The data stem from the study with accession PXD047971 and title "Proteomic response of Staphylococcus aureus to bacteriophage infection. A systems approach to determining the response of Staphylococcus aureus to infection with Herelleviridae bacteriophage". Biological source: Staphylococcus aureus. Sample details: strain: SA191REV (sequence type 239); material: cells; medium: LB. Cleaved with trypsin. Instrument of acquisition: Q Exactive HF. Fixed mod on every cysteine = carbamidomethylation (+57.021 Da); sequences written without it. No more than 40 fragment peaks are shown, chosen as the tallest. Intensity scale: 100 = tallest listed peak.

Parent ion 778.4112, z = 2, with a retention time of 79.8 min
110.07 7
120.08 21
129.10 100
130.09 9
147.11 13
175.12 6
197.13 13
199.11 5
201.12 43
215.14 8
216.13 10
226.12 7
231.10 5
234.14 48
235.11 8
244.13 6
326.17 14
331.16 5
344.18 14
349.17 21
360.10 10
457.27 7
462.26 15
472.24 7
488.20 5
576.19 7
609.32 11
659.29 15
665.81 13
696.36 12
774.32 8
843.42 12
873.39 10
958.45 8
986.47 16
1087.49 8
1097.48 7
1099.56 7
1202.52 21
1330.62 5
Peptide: LTELILVDSMHER (prob. 0.99)
Elemental formula: C67H114N18O22S
Error: +0.2 ppm
Bond coverage: 8 of 12
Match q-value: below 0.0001
Observed mass: 1554.808 Da
Residues the ladder does not order: L1-T2, S9-E12
Ion assignments:
110.07 → imm. H
175.12 → y1
197.13 → b2-H2O
215.14 → b2
326.17 → b3-H2O
344.18 → b3
457.27 → b4
659.29 → y5
774.32 → y6
873.39 → y7
986.47 → y8
1099.56 → y9